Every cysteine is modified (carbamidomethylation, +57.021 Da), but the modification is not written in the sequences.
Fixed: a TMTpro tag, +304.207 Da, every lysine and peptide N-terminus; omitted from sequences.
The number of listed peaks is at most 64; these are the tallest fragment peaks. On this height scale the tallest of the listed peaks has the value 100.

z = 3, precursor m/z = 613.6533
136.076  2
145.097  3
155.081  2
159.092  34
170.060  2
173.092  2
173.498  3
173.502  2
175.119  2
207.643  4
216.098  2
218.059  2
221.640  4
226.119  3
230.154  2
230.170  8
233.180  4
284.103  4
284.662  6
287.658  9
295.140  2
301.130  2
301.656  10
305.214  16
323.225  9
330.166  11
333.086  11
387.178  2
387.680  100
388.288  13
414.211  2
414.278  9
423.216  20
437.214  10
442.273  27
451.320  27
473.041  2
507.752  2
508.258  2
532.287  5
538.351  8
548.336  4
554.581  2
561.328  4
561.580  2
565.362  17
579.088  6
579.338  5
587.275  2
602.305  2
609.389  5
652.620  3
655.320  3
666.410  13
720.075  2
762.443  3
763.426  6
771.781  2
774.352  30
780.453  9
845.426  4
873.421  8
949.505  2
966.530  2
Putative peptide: HCGDVWNTNK
Probability: 0.99
Mods: only the fixed ones; Calculated monoisotopic mass: 1837.9390 Da; Precursor error: -0.5 ppm; Share of listed intensity explained: 69%; Protein match: Coiled-coil domain-containing protein 127 (Ccdc127, Q6PEB9); Residues: 218-227; Organism: Rattus norvegicus; Precursor neutral mass: 1837.938 Da; Residues whose order the peaks leave open: none
Labelled peaks:
imm W: 159.092
int NT: 216.098
int CG: 218.059
b1^2+: 221.640
int WN: 301.130
b2^2+: 301.656
intact tag: 305.214
b3^2+: 330.166
int CGD: 333.086
b4^2+: 387.680
a1: 414.278
b5^2+: 437.214
b1: 442.273
y1: 451.320
y2-NH3: 548.336
y2: 565.362
b7^2+: 587.275
b2: 602.305
y3: 666.410
y4-H2O: 762.443
y4-NH3: 763.426
b4: 774.352
y4: 780.453
a5: 845.426
b5: 873.421
y5-NH3: 949.505
y5: 966.530

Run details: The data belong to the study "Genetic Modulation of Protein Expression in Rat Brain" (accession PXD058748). Organism(s): Rattus norvegicus. Experimental condition: material: whole brain. enzyme=trypsin. Run on Orbitrap Fusion, fragmented with HCD.